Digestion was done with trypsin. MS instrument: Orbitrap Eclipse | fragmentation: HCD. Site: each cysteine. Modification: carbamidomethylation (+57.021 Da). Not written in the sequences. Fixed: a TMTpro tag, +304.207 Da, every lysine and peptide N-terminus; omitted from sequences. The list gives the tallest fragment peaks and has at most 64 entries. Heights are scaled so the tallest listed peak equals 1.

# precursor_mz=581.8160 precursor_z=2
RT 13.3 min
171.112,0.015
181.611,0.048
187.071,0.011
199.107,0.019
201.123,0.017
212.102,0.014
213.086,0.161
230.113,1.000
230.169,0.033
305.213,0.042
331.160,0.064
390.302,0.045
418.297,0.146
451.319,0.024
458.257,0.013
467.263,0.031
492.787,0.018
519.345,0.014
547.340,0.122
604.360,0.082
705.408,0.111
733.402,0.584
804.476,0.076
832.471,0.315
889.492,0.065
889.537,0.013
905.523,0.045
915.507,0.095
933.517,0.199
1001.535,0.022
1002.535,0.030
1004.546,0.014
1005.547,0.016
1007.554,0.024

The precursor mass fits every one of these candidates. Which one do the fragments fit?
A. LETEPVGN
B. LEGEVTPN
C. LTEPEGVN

Pick B, LEGEVTPN. b and y ions with a match: 2 for A, 8 for B and 2 for C.

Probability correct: 99%
Marked peaks: {"171.112": "int(TP-CO)", "187.071": "int(EG)", "199.107": "int(TP)", "201.123": "int(VT)", "212.102": "y2-H2O", "213.086": "y2-NH3", "230.113": "y2", "305.213": "cleaved tag", "331.160": "y3", "390.302": "a1", "418.297": "b1", "519.345": "a2", "547.340": "b2", "604.360": "b3", "705.408": "a4", "733.402": "b4", "804.476": "a5", "832.471": "b5", "905.523": "a6", "915.507": "b6-H2O", "933.517": "b6"}